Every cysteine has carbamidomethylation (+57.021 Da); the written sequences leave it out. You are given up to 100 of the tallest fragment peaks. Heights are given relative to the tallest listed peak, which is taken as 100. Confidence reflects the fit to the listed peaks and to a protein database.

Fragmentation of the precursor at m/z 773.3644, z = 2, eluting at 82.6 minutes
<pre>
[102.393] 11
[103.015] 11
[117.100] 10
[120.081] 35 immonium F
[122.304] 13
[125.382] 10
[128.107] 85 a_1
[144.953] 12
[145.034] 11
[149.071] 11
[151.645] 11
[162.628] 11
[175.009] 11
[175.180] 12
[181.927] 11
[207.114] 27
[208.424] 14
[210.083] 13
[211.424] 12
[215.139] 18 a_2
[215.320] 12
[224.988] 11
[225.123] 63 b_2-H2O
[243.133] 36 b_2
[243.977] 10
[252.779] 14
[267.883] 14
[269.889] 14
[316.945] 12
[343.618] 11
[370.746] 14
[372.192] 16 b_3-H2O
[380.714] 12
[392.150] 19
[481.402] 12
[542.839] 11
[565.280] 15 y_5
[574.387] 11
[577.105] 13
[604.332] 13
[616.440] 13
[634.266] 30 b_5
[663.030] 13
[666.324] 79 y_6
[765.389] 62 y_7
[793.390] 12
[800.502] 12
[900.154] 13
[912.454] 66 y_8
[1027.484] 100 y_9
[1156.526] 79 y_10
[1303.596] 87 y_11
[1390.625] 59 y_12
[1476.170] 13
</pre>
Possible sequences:
1. (+42.01)-LSFEDFVTMTASR: firm
Modified residues: acetylation on the N-terminus
Precursor error: -2.5 ppm
Cleavages seen: 8 of 12
From protein: Peflin (PEF1, Q9UBV8)
Organism: Homo sapiens
Precursor neutral mass: 1544.714 Da
Order taken from the database: M9-R13

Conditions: Source species: Homo sapiens. Proteolysis: trypsin. Precursors were fragmented using HCD.